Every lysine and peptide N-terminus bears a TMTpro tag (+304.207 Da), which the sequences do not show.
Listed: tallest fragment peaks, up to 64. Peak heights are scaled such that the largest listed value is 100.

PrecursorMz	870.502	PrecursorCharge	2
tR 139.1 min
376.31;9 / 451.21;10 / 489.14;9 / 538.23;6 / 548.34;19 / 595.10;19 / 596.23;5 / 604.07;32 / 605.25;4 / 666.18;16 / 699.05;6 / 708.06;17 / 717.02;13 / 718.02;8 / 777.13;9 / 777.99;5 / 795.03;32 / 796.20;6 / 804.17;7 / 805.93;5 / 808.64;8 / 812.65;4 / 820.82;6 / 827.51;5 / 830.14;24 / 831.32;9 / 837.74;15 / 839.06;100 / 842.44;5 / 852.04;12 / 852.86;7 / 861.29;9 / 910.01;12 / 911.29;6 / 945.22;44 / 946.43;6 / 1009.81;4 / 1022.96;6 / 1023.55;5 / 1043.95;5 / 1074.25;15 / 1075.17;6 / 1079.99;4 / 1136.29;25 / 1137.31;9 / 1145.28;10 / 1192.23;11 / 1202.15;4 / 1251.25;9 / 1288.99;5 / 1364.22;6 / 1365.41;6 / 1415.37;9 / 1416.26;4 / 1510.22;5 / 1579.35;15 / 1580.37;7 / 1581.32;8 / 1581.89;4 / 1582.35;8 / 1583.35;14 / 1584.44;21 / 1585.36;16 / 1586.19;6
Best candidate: AIDLIDEAGSK
Confidence in the match: medium
Could also be: AIDLLDEAGSK (very low)
These differ only by I and L, which have the same mass.
Measured neutral mass: 1738.989 Da
Peak identities (first sequence):
* 945.22 = b6
* 604.07 = b3
* 795.03 = y5
* 1136.29 = y8
* 830.14 = b5
* 595.10 = y3
* 666.18 = y4
* 1074.25 = b7
* 717.02 = b4
* 910.01 = y6
* 1145.28 = b8
* 451.21 = y1
* 777.13 = y5-H2O
* 489.14 = b2
* 1137.31 = y8+i
* 861.29 = prec-H2O^2
* 1251.25 = y9
* 831.32 = b5+i
* 796.20 = y5+i
* 1075.17 = b7+i
* 538.23 = y2
* 699.05 = b4-H2O
* 777.99 = y5-H2O+i
* 596.23 = y3+i
* 605.25 = b3+i

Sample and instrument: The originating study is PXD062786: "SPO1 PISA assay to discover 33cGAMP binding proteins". Organism(s): Bacillus phage SPO1. Conditions of this sample: material: phage-infected cell lysate; extract: soluble protein after heat treatment (PISA); multiplexed conditions: buffer control, 3′3′-cGAMP 200 µM, 3′3′-cGG 200 µM; heat gradient 48–58 °C. The protease here was trypsin. Acquisition details: instrument Orbitrap Eclipse, fragmentation CID. Low-resolution MS/MS; allow 0.5 m/z on fragment masses.